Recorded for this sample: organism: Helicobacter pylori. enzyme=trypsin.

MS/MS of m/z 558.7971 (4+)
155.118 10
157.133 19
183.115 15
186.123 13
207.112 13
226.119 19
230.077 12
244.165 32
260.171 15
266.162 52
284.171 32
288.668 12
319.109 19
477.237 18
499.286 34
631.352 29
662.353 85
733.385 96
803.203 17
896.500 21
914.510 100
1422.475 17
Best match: [Carbamidomethyl]-KAIEYAIDNDKPSVTFVHK
Certainty: 35%
Fragment matches: y2 +HK (284.171), y5 +TFV (631.352), y8 +PSV (914.510), b1 +[Carbamidomethyl]-K (186.123), b4 +AIE (499.286), b5 +Y (662.353), b6 +A (733.385), y2-H2O (266.162), y8-H2O (896.500), int(DN) (230.077)